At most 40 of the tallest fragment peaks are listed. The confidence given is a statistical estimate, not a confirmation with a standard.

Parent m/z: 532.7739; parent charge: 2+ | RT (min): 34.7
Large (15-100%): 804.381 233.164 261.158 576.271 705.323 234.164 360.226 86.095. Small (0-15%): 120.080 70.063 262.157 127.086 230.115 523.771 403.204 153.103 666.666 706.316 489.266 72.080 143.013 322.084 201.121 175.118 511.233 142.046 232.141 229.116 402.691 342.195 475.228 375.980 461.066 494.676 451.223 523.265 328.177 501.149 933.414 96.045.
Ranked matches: {"FIVETQDGR": "99%"}
Chemical formula: C46H73N13O16; Calculated monoisotopic mass: 1063.5298 Da; Intensity explained: 75%; Bonds covered: 6 of 8
Fragment matches:
imm V	72.080
imm L/I	86.095
imm F	120.080
y1	175.118
int. VE-CO	201.121
int. VE	229.116
y2	232.141
a2	233.164
a2 isotope	234.164
b2	261.158
b3	360.226
y7(2+)	402.691
y4	475.228
b4	489.266
prec-H2O(2+)	523.771
y5	576.271
y6	705.323
y7	804.381

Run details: This one is from Haloferax mediterranei ATCC 33500. Digest: trypsin. The fragmentation method was CID.